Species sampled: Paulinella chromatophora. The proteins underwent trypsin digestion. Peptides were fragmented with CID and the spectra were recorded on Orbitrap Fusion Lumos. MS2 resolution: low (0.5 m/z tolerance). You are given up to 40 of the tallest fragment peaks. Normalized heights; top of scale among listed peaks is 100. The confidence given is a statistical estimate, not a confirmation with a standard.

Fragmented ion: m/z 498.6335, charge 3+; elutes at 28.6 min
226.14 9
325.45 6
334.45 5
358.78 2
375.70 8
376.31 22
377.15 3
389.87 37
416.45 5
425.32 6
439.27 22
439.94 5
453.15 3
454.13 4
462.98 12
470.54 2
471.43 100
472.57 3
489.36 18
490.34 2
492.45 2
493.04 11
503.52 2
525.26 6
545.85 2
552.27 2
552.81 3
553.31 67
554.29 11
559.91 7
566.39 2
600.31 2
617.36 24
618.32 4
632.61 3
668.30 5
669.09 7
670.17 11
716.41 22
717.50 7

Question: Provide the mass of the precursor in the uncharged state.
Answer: By the relation M = (m/z − 1.00728) × 3, M is 1492.879 Da.

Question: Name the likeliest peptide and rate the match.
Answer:
1. [+229.1629]-GEHPQVQIK[+229.1629] (99%)

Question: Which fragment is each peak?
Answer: 376.31 (y1) | 489.36 (y2) | 617.36 (y3) | 716.41 (y4) | 471.43 (y6²⁺) | 553.31 (b3) | 389.87 (b5²⁺) | 439.27 (b6²⁺) | 503.52 (b7²⁺) | 559.91 (b8²⁺) | 462.98 (y6-NH3²⁺) | 525.26 (a3) | 493.04 (prec-H2O³⁺) | 377.15 (y1+i) | 490.34 (y2+i) | 554.29 (b3+i) | 618.32 (y3+i) | 717.50 (y4+i)

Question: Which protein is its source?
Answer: Metallo-beta-lactamase domain-containing protein (PCC_0441, B1X4L1), residues 323 to 331.

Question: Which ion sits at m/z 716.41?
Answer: m/z 716.41 corresponds to y4, i.e. the last 4 residues (VQIK), charge 1+.

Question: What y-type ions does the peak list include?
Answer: y1, y2, y3, y4 and y6.

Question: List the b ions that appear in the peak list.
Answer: b3, b5, b6, b7 and b8.